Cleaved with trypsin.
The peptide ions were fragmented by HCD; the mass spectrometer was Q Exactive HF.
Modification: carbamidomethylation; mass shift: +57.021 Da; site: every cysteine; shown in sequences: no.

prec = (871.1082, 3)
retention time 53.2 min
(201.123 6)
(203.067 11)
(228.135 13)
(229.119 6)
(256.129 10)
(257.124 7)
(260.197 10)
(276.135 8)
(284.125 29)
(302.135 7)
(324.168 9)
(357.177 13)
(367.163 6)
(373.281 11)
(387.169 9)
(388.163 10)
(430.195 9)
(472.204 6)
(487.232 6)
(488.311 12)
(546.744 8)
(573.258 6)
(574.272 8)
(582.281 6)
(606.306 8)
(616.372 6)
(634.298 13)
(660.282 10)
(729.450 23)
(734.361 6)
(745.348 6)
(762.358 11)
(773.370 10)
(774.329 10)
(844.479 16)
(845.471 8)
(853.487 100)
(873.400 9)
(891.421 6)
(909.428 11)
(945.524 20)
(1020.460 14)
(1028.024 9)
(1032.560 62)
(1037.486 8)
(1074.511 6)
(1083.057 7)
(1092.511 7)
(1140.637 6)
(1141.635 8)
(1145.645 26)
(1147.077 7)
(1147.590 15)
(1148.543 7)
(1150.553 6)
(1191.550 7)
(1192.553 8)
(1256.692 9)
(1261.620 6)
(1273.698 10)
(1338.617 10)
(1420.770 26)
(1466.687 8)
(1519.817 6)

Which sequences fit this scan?
N(+0.98)SVQQFYSHVFQISTDLQDLIK
Match confidence: high, 98%

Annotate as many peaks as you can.
int(IS) = 201.12; b2 = 203.07; int(VQ) = 228.14; int(DL) = 229.12; int(QQ) = 257.12; y2 = 260.20; int(QF) = 276.14; b3-H2O = 284.13; b3 = 302.14; int(SHV) = 324.17; int(DLQ) = 357.18; y3 = 373.28; int(YSH) = 388.16; b4 = 430.20; int(DLQD) = 472.20; int(YSHV) = 487.23; y4 = 488.31; b9^2+ = 546.74; y5 = 616.37; y6 = 729.45; y7 = 844.48; y8 = 945.52; y9 = 1032.56; y18-NH3^2+ = 1083.06; y10 = 1145.65; y19-NH3^2+ = 1147.08; b10 = 1191.55; b10 iso1 = 1192.55; y11-NH3 = 1256.69; y11 = 1273.70; b11 = 1338.62; y12 = 1420.77; b12 = 1466.69

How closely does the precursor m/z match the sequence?
Computed m/z 871.1061, giving +2.4 ppm error.

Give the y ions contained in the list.
y2, y3, y4, y5, y6, y7, y8, y9, y10, y11 and y12.